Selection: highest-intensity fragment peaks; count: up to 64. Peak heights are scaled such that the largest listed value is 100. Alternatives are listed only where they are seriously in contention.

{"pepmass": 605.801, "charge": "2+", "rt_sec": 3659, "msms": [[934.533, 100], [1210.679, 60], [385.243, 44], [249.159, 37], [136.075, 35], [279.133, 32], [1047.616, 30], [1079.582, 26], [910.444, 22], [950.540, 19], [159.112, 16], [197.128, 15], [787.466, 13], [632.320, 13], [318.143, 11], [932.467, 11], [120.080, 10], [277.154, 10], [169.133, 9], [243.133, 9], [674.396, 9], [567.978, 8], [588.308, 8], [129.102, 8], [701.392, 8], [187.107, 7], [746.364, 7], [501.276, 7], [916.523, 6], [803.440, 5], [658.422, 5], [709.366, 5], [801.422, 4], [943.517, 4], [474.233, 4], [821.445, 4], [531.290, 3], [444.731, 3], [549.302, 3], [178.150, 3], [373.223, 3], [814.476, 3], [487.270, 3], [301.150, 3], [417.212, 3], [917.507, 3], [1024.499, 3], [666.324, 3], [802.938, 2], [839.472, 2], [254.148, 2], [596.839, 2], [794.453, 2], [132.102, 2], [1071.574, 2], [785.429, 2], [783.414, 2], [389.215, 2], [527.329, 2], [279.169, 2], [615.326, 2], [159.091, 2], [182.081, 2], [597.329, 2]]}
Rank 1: SVNPFKQMPY
How sure: 0.99
Formula: C56H83N13O15S | Calculated mass: 1209.5852 Da | Matched intensity: 24% | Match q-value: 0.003
Labelled peaks:
mz,ion
136.075,imm(Y)
279.133,y2
910.444,y7
159.112,a2
632.320,int. PFKQM
932.467,b8
120.080,imm(F)
187.107,b2
801.422,b7
373.223,int. PFK
301.150,b3
1024.499,y8
666.324,y5
783.414,b7-H2O
182.081,y1
Likely interfering peptide: YLFERIKEL/2 at m/z 605.85, with y1 132.102, b2 277.154, y5 658.422, b5 709.366, y6 787.466, y7 934.533, b7 950.540, y8 1047.616, b8 1079.582

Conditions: Recorded for this sample: organism: Homo sapiens infected with Mycobacterium bovis BCG; strain: THP-1; material: macrophage-like cells (PMA-differentiated); treatment: infection with BCG-GFP; extract: HLA class I-bound peptides (W6/32 immunoprecipitation); fraction: pooled odd HPLC fractions. Take into account that no protease digestion was applied to these peptides. The instrument was Orbitrap Fusion Lumos.